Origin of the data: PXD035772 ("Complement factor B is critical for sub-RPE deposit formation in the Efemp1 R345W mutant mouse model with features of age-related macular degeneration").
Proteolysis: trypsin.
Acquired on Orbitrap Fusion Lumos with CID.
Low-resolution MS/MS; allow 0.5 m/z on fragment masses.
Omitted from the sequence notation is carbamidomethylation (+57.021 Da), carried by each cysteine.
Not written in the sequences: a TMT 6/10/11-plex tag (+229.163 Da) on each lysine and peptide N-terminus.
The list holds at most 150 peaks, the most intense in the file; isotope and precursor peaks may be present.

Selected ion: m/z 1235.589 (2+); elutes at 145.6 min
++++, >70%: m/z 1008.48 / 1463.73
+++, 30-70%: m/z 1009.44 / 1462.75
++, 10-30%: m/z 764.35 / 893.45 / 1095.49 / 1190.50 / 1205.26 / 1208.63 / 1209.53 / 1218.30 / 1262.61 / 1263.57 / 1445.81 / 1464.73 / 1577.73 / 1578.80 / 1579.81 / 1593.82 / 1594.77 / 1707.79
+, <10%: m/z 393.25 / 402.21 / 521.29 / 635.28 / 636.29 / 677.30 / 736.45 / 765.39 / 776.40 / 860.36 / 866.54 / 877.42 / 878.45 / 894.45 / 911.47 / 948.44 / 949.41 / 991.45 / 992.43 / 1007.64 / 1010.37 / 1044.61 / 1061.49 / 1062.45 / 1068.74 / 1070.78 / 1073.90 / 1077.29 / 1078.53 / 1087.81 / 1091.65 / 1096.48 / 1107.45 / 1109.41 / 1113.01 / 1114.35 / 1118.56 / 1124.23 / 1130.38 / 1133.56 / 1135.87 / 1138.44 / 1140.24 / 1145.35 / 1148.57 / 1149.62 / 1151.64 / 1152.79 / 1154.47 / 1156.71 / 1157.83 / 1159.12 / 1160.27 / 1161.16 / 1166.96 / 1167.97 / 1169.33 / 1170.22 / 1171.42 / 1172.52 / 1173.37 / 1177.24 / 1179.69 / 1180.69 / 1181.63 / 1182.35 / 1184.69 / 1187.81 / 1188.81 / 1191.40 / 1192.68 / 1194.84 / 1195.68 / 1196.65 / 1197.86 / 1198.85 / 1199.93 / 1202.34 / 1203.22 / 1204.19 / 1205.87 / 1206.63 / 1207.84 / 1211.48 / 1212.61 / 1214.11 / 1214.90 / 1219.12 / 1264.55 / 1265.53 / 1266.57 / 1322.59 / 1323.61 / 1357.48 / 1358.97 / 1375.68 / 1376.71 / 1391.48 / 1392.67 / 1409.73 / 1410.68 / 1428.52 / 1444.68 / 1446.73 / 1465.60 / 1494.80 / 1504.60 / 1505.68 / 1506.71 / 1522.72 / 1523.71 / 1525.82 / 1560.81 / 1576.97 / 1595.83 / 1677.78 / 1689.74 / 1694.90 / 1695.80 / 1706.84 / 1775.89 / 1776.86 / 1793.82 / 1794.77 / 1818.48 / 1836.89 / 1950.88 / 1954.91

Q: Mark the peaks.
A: 1008.48 b6, 1462.75 y14, 1009.44 b6 isotope, 1262.61 y12, 1208.63 b8, 1095.49 b7, 1190.50 b8-H2O, 1209.53 b8 isotope, 1578.80 y15 isotope, 893.45 b5, 1577.73 y15, 1445.81 y14-NH3, 1593.82 b13, 764.35 b4, 894.45 b5 isotope, 1191.40 b8-H2O isotope, 877.42 y7, 677.30 y5, 1148.57 y10, 1096.48 b7 isotope, 402.21 y3, 948.44 y8, 991.45 b6-NH3, 1375.68 y13, 1409.73 b11, 1446.73 y14-NH3 isotope, 776.40 y6, 1706.84 y16, 521.29 b2, 1775.89 b15-H2O, 1323.61 b10 isotope, 1410.68 b11 isotope, 1322.59 b10, 878.45 y7 isotope, 393.25 b1, 1061.49 y9, 1522.72 b12, 635.28 b3, 765.39 b4 isotope, 1505.68 b12-NH3, 1392.67 b11-NH3, 1677.78 b14-NH3, 992.43 b6-NH3 isotope, 1265.53 b9, 1694.90 b14, 736.45 a4, 1793.82 b15, 1506.71 b12-NH3 isotope, 860.36 y7-NH3

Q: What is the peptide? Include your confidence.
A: YQNEEDSLGGSLATVCDINR [99%]

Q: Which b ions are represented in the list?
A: b1, b2, b3, b4, b5, b6, b7, b8, b9, b10, b11, b12, b13, b14 and b15.

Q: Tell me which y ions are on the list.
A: y3, y5, y6, y7, y8, y9, y10, y12, y13, y14, y15 and y16.

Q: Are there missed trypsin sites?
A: Zero.